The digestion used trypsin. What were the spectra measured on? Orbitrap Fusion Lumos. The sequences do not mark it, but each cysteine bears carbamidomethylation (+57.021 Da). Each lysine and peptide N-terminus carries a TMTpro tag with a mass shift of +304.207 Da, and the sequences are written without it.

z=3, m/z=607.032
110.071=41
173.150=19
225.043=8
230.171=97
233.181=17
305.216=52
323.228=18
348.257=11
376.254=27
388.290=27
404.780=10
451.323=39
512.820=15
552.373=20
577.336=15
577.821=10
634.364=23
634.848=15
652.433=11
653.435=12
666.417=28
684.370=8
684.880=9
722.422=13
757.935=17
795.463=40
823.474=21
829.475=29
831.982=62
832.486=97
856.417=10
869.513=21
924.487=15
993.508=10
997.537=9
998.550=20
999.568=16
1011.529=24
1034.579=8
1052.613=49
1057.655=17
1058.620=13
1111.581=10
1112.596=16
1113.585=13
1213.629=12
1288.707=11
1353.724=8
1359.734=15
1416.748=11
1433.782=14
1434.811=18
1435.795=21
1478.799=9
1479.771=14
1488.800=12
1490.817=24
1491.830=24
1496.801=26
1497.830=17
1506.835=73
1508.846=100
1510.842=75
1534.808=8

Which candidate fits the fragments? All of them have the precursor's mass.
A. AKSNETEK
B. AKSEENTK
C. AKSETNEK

Answer B: AKSEENTK.

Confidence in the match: 0.99
Ions assigned: 305.216 [intact tag]; 348.257 [a1]; 376.254 [b1]; 404.780 [b2^2+]; 451.323 [y1]; 512.820 [b4^2+]; 552.373 [y2]; 577.336 [b5^2+]; 634.364 [b6^2+]; 666.417 [y3]; 684.880 [b7^2+]; 722.422 [y7^2+]; 795.463 [y4]; 924.487 [y5]; 993.508 [y6-H2O]; 1011.529 [y6]